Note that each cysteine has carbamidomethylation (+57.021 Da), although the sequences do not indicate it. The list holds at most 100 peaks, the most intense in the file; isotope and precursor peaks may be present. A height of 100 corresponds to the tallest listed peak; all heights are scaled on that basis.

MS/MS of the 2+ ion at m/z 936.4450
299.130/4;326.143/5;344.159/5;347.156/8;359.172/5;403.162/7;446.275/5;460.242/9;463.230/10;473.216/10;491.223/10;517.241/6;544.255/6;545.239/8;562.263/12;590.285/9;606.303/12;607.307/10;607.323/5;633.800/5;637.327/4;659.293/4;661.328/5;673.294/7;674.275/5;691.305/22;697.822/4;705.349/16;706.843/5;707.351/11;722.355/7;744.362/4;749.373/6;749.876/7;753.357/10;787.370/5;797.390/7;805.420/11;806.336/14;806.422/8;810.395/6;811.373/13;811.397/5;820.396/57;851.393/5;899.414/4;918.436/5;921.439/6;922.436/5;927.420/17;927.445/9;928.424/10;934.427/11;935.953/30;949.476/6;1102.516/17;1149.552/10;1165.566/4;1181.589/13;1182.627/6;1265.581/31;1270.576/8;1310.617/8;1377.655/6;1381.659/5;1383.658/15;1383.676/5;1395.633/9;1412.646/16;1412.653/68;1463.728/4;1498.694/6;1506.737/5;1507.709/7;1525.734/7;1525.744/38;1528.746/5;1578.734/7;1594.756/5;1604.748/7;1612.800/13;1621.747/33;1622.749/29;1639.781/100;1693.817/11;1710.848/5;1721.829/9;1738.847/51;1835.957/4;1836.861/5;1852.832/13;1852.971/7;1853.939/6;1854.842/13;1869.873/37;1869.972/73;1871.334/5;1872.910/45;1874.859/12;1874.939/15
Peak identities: 1639.781 is b15, 820.396 is b15^2+, 1738.847 is b16, 1265.581 is b12, 691.305 is b7, 1102.516 is b11, 1412.646 is b13, 806.336 is b8, 1181.589 is y10, 562.263 is b6, 934.427 is b9, 463.230 is a5, 491.223 is b5, 473.216 is b5-H2O, 590.285 is y5-NH3, 460.242 is y4, 1395.633 is b13-NH3, 1721.829 is b16-NH3, 927.445 is prec-H2O^2+, 347.156 is y3, 545.239 is b6-NH3, 1310.617 is y11, 673.294 is b7-H2O, 1507.709 is b14-H2O, 1525.734 is b14, 921.439 is y8-NH3, 544.255 is b6-H2O, 1710.848 is a16, 326.143 is b4-H2O, 922.436 is y8-NH3 isotope, 344.159 is b4, 1528.746 is y13, 674.275 is b7-NH3, 1381.659 is y12, 697.822 is b13-H2O^2+
Candidate: AANSFAEDKPAYFLNVD [very strong, 99%]
PTMs: none; Measured neutral mass: 1870.875 Da; Termini: one end was not made by the enzyme; Residues the ladder does not order: A1-S4, P10-A11

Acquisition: Origin (species): Chryseobacterium nematophagum. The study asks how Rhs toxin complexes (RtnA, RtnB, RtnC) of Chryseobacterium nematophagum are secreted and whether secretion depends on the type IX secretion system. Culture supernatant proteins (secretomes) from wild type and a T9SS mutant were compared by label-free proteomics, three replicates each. Sample conditions: material: culture supernatant (secreted proteins); time: overnight culture; extract: TCA precipitation. Digestion: trypsin. Instrument of acquisition: timsTOF HT.